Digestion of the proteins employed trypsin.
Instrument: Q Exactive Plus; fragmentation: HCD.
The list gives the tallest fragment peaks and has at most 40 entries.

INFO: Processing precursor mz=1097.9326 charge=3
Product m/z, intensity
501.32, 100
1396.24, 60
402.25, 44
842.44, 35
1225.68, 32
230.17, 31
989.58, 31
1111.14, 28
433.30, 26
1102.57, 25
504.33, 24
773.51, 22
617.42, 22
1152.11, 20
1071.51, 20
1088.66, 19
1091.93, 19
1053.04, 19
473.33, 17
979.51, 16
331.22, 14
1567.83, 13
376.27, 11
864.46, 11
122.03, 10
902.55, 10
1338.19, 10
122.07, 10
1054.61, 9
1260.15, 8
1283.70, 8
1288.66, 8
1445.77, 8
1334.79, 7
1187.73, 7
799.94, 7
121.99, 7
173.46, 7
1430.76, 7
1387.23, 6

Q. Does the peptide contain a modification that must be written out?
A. Yes, the peptide is modified: a TMT 6/10/11-plex tag on the N-terminus, deamidation on N6, a TMT 6/10/11-plex tag on K12 and a TMT 6/10/11-plex tag on K26.

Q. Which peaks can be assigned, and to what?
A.
ion	m/z
y1	376.27
y2	433.30
y3	504.33
y4	617.42
y6	773.51
y7	902.55
y8	989.58
y9	1088.66
y10	1187.73
y11	1334.79
y17(2+)	1111.14
y20(2+)	1225.68
y23(2+)	1396.24
y24(2+)	1445.77
b1	331.22
b2	402.25
b3	501.32
b6	842.44
b9	1071.51
b12(2+)	799.94
b13(2+)	864.46
b15(2+)	979.51
b16(2+)	1053.04
b17(2+)	1102.57
b18(2+)	1152.11
b20(2+)	1260.15
b21(2+)	1288.66
b22(2+)	1338.19
y23-H2O(2+)	1387.23
a3	473.33
prec-H2O(3+)	1091.93
tag ion	230.17

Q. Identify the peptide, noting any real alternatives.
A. (tmt)-TAVPEN(deam)GGDIGK(tmt)ETEFVVSEGVLAGK(tmt) (prob. 98%)

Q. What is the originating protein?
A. Dipeptidyl peptidase 3 (CTHT_0009590, G0S0D1, Chaetomium thermophilum), residues 216 to 241.